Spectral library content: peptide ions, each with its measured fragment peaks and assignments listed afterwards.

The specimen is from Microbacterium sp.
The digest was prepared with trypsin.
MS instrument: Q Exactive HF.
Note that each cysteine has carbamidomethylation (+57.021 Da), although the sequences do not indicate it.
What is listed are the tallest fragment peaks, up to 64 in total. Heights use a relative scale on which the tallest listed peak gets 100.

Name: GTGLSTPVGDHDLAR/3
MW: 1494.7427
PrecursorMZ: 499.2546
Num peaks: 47
113.071 14
131.082 24 a2
141.066 13 b2-H2O
143.081 9
143.117 26 internal GL-CO
153.066 3
159.077 14 b2
161.092 5 internal ST-CO
169.133 100 internal PV-CO
171.076 5 internal ST-H2O
171.113 15 internal GL
175.120 12 y1
177.102 4
180.101 3
189.088 3 internal ST
197.129 54 internal PV
198.087 29 b3-H2O
216.098 9 b3
222.123 13
240.135 4
268.129 4
283.177 12
296.196 6
301.187 13
341.182 6
359.240 11 y3
369.178 4 internal PVGD
392.192 5 y7 2+
474.269 5 y4
490.252 39 y9 2+
492.395 3
532.289 5
533.289 5
566.281 3
566.780 3
611.324 32 y5
629.455 3
645.365 4
679.315 4
680.322 4
702.390 33
726.355 5 y6
783.372 46 y7
801.457 78
882.443 16 y8
900.526 12
979.495 48 y9
Probability: 0.99

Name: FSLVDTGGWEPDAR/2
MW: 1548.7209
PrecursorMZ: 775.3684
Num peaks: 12
175.119 23 y1
185.165 14
213.764 19
217.099 16 b2-H2O
246.156 99 y2
330.181 59 b3-H2O
348.191 17 b3
458.236 47 y4
887.403 46 y8
988.450 66 y9
1103.458 100
1202.551 27 y11
Probability: 0.99